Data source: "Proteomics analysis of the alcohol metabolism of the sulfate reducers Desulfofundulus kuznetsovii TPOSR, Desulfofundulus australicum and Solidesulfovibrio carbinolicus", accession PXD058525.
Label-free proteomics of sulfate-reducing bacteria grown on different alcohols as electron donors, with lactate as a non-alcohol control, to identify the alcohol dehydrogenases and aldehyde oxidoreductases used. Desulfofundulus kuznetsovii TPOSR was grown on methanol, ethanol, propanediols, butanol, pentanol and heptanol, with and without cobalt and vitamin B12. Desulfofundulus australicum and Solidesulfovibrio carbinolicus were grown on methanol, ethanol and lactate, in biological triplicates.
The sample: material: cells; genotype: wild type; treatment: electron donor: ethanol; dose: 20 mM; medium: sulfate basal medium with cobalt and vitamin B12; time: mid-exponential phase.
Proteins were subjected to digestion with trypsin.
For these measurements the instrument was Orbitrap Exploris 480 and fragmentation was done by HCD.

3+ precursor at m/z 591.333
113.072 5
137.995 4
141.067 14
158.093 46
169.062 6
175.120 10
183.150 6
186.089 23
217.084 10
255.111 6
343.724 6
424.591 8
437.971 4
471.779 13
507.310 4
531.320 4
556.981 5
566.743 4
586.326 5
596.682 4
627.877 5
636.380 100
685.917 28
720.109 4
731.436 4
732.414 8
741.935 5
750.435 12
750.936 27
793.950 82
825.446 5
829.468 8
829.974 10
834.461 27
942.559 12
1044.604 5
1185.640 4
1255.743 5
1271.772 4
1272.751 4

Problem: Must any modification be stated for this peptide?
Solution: None to report.

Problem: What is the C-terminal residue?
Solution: Arginine, written R.

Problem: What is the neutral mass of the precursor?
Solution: In daltons, 1770.977, from (m/z − 1.00728) × 3.

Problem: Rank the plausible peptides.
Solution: {"NASEVPLLFDLLRER": "secure"}

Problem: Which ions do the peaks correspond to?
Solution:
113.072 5 n/a
137.995 4 n/a
141.067 14 n/a
158.093 46 a2
169.062 6 b2-17
175.120 10 y1
183.150 6 n/a
186.089 23 b2
217.084 10 internal SE
255.111 6 b3-18
343.724 6 y5^2
424.591 8 n/a
437.971 4 n/a
471.779 13 n/a
507.310 4 n/a
531.320 4 n/a
556.981 5 n/a
566.743 4 n/a
586.326 5 internal PLLFD
596.682 4 n/a
627.877 5 n/a
636.380 100 y10^2
685.917 28 y11^2
720.109 4 n/a
731.436 4 n/a
732.414 8 n/a
741.935 5 n/a
750.435 12 y12^2
750.936 27 n/a
793.950 82 y13^2
825.446 5 n/a
829.468 8 y14^2
829.974 10 y14^2+i
834.461 27 n/a
942.559 12 n/a
1044.604 5 y8-17
1185.640 4 n/a
1255.743 5 n/a
1271.772 4 y10
1272.751 4 n/a

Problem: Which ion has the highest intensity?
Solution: m/z 636.380 is labelled y10^2, which refers to the last 10 residues (PLLFDLLRER), charge 2+.

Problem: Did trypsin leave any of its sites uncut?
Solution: The missed-cleavage count is 1, with no cut after R13.